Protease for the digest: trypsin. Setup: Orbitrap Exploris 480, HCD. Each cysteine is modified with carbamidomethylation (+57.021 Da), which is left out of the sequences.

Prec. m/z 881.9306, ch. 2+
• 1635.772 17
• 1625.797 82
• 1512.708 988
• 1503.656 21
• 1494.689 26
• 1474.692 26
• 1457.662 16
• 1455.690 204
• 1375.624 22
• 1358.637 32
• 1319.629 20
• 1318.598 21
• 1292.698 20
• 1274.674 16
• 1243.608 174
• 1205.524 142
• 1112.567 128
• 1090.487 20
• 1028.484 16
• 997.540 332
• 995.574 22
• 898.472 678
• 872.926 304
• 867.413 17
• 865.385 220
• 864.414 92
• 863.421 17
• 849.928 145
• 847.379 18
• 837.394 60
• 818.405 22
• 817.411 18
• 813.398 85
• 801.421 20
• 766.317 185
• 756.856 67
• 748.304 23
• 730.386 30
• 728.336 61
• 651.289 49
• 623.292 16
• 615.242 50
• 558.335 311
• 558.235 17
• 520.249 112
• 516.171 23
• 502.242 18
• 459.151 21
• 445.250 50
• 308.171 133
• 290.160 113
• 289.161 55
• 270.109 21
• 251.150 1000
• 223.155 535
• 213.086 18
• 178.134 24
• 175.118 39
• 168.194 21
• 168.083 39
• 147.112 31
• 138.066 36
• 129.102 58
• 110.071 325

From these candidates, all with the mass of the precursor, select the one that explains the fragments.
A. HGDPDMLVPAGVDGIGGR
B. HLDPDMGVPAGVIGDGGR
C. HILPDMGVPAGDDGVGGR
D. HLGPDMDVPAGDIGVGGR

Option: D; peptide: HLGPDMDVPAGDIGVGGR. Matched b and y fragment ions: 12 for A, 15 for B, 11 for C and 27 for D.

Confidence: confident, 99%
Fragment ions: b2 at 251.150; y16 at 1512.708; y10 at 898.472; a2 at 223.155; y11 at 997.540; imm H at 110.071; y6 at 558.335; precursor-H2O++ at 872.926; b8 at 865.385; y15 at 1455.690; b7 at 766.317; y13 at 1243.608; b12 at 1205.524; b3 at 308.171; y12 at 1112.567; b3-H2O at 290.160; b5 at 520.249; y17++ at 813.398; y17 at 1625.797; y16++ at 756.856; a8 at 837.394; y3 at 289.161; y5 at 445.250; b6 at 651.289; y1 at 175.118; y14 at 1358.637; y8 at 730.386; y16-H2O at 1494.689; b15 at 1474.692; b7-H2O at 748.304; b14 at 1375.624; b13 at 1318.598; internal-GPD at 270.109; internal-PDMD at 459.151; y9 at 801.421; b11 at 1090.487; b5-H2O at 502.242; b8-H2O at 847.379; internal-PD at 213.086; a6 at 623.292